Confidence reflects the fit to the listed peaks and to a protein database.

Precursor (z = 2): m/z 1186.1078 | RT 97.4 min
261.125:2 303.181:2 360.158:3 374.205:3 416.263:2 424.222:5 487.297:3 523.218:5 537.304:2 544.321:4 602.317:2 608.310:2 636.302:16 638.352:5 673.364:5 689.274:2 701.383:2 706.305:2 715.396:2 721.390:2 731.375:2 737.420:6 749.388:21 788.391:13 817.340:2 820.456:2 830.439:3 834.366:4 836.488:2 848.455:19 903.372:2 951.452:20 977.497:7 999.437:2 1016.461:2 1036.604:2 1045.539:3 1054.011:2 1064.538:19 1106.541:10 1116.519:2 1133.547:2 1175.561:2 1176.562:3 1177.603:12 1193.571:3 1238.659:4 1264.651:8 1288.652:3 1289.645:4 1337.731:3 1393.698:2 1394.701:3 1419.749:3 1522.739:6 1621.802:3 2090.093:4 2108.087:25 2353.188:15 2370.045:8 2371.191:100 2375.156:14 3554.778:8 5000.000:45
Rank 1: QISDDFQSIVSDLSVVTIYGGK (prob. 0.90)
Modified residues: none
Molecular formula: C105H167N25O37
Calculated mass: 2370.1955 Da
Mass error: +2.4 ppm
Intensity explained: 31%
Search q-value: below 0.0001
Observed mass: 2370.201 Da
Peak identities:
precursor 2371.191
precursor-NH3 2+ 1177.603
y7 737.420
y6 638.352
y4 424.222
y12 1238.659
b7 834.366
y13 1337.731
b6 706.305
y10 1036.604
b9-H2O 1016.461
b6-NH3 689.274
b10-NH3 1116.519
b10 1133.547
b7-NH3 817.340
y8 836.488
y5 537.304
Likely co-fragmented peptide: DFPYLLVEESIIYDEQLQR, 2+, precursor 1185.59. Ions: b3 360.158, y3 416.263, b4 523.218, y4 544.321, b5 636.302, y5 673.364, b6 749.388, y6 788.391, b7 848.455, y7 951.452, b8 977.497, y8 1064.538, b9 1106.541, b10 1193.571, y10 1264.651, y11 1393.698, b12 1419.749, y12 1522.739, y13 1621.802, y17 2108.087

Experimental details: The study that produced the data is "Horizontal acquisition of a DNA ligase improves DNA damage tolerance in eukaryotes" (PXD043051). organism=Adineta vaga. Experimental condition: material: whole animal soluble protein extract. The digestion used trypsin. Mass spectrometer: timsTOF Pro.